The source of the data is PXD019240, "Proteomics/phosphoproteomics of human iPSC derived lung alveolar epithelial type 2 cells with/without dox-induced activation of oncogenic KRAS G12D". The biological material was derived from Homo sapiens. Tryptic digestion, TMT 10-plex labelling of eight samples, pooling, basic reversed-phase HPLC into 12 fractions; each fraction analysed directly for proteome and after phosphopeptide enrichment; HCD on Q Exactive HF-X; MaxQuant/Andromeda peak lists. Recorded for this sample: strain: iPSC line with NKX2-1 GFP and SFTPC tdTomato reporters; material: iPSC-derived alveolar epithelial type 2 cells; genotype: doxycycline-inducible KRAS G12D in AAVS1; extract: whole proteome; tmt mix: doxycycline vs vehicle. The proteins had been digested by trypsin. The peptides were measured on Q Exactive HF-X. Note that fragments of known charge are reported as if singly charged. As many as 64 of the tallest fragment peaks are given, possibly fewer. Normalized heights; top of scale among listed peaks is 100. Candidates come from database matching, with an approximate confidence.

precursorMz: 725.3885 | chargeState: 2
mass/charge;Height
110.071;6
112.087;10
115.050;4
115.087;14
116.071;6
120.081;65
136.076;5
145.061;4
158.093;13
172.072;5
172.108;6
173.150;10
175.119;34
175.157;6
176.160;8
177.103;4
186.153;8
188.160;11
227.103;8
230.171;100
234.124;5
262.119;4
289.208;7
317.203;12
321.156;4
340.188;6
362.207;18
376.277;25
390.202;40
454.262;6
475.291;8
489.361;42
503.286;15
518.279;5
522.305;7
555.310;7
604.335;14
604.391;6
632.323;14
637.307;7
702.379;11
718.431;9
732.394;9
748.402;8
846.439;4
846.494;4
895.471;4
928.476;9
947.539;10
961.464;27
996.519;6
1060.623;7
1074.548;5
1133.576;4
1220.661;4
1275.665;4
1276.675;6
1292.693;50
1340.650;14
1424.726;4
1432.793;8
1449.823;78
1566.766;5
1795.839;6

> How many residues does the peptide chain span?
Residue count: 10.

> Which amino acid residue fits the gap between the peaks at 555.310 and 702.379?
Observed 147.069, residue mass 147.068, matched to phenylalanine (F).

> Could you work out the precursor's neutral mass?
1448.762 Da, where the mass equals 2 times (m/z − 1.00728).

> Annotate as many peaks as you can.
  175.12 y1 +R
  522.31 y4 +LAY
  748.40 y6 +PE
  895.47 y7 +F
  996.52 y8 +T
  1133.58 y9 +H
  317.20 b1 +[TMT6plex]-S
  454.26 b2 +H
  555.31 b3 +T
  702.38 b4 +F
  928.48 b6 +PE
  1275.67 b9 +LAY
  158.09 y1-NH3
  321.16 y2-NH3
  289.21 a1
  340.19 internal PEL
  110.07 immonium H
  112.09 immonium R-NH3
  120.08 immonium F
  136.08 immonium Y
  230.17 intact tag
  1276.68 b9 iso1

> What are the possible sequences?
[TMT6plex]-SHTFPELAYR - 99%

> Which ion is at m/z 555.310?
The m/z 555.310 peak is b3, meaning the first 3 residues (SHT), charge 1+.